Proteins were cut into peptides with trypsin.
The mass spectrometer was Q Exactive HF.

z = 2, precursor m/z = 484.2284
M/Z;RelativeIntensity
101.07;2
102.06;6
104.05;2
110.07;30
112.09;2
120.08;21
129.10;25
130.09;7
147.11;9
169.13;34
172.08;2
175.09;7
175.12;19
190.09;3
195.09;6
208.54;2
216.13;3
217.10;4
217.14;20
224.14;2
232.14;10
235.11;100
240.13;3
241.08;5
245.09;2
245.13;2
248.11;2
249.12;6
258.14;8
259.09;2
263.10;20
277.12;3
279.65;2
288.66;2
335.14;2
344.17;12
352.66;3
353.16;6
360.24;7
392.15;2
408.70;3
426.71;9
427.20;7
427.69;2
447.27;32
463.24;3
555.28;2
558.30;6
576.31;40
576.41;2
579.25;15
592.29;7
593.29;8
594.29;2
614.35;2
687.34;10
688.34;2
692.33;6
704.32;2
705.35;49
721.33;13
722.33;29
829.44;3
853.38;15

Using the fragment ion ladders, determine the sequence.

The precursor's neutral mass is 966.442 Da, given m/z 484.2284 and charge 2+.

In the y series, reading runs from the C-terminus and begins at water plus a proton (19.018):
y1 175.12: +156.10 = R
y2 232.14: +57.02 = G
y3 360.24: +128.10 = K
y4 447.27: +87.03 = S
y5 576.31: +129.04 = E
y6 705.35: +129.04 = E
Last y ion to MH+: 262.10 = a mass that would fit D + F, or M + M

b series | from N-terminus | start H+ (1.007):
b2 263.10: +262.09 = a mass that would fit D + F, or M + M
b3 392.15: +129.05 = E

These steps get as far as {262.09}EESKGR, leaving the gaps open.

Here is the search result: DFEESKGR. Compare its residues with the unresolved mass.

The gap of 262.09 is DF, calculated 262.095.
The peptide's calculated mass is 966.441 Da.

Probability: 0.99
Fragment matches: y1 = 175.12; y2 = 232.14; y3 = 360.24; y4 = 447.27; y4++ = 224.14; y5 = 576.31; y5++ = 288.66; y6 = 705.35; y7++ = 426.71; b2 = 263.10; b3 = 392.15; y5-H2O = 558.30; y5-H2O++ = 279.65; y6-H2O = 687.34; y6-H2O++ = 344.17; b2-H2O = 245.09; a2 = 235.11; int. SK = 216.13; int. EE-H2O = 241.08; int. FE-CO = 249.12; int. EE = 259.09; int. FE = 277.12; Imm-E = 102.06; Imm-R-NH3 = 112.09; Imm-F = 120.08